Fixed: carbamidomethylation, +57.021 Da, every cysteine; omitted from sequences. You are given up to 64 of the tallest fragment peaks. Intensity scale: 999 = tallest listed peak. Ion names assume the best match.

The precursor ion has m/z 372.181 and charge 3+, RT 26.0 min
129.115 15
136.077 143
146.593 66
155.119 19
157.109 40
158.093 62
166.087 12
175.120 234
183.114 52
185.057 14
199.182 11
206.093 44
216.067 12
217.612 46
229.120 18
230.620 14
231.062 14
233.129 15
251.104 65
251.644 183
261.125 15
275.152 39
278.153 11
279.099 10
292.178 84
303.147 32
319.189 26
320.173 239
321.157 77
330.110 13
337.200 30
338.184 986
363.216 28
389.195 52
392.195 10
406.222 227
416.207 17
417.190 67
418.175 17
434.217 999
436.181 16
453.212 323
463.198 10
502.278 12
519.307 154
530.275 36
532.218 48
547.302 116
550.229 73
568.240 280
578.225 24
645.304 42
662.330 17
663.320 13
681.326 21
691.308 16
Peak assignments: 129.115 -> a1; 136.077 -> immonium Y; 157.109 -> y1-H2O; 158.093 -> y1-NH3; 175.120 -> y1; 217.612 -> b3^2; 229.120 -> int(LD); 231.062 -> int(DD); 251.104 -> int(DY-CO); 279.099 -> int(DY); 292.178 -> a2; 303.147 -> b2-NH3; 320.173 -> b2; 321.157 -> y2-NH3; 338.184 -> y2; 406.222 -> a3; 416.207 -> b3-H2O; 417.190 -> b3-NH3; 434.217 -> b3; 436.181 -> y3-NH3; 453.212 -> y3; 519.307 -> a4; 530.275 -> b4-NH3; 547.302 -> b4; 550.229 -> y4-H2O; 568.240 -> y4; 645.304 -> b5-NH3; 662.330 -> b5; 663.320 -> y5-H2O; 681.326 -> y5
Likeliest peptide: RYNLDDYR
Conf.: very high, 99%
Mods: none
Calculated monoisotopic mass: 1113.5203 Da
Explained intensity: 85%
Cleavages seen: 6 of 7
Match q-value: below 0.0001

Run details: The digest was prepared with trypsin. How were the spectra acquired? On Orbitrap Exploris 480, using HCD.